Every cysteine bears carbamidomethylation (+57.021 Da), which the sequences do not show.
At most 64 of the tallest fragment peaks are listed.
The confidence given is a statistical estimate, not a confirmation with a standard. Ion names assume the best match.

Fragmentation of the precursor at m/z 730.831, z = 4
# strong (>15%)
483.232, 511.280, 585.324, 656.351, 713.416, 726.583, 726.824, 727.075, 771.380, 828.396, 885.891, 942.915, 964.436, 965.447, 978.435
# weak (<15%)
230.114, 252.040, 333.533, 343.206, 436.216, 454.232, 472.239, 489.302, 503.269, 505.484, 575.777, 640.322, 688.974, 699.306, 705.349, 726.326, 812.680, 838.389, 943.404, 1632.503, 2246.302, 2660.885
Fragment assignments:
| m/z | ion |
|---|---|
| 343.206 | y3 +PAR |
| 656.351 | y6 +ANQ |
| 771.380 | y7 +D |
| 828.396 | y8 +G |
| 965.447 | y9 +H |
| 483.232 | y9^2+ |
| 575.777 | y11^2+ +NA |
| 511.280 | b8^2+ |
| 640.322 | b10^2+ +EE |
| 885.891 | b14^2+ |
| 942.915 | b15^2+ +N |
| 978.435 | b16^2+ +A |
| 454.232 | y4-17 |
| 726.326 | p-18^4+ |
| 726.583 | p-17^4+ |
Interpretation: RLHRIETDEEESCDNAHGDANQPAR
Conf.: 90%
Molecular formula: C115H182N42O46S; Source protein: Remodeling and spacing factor 1 (RSF1, Q96T23); Measured neutral mass: 2919.295 Da

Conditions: This one is from Homo sapiens. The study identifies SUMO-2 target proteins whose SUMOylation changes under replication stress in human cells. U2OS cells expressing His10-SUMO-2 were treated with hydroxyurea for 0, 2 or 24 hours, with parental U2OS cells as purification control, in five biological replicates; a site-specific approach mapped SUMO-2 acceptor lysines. Experimental condition: strain: U2OS; treatment: untreated; time: 0 h; extract: His10-SUMO-2 conjugate purification (denaturing). Digestion: trypsin. Note that fragmentation was by HCD.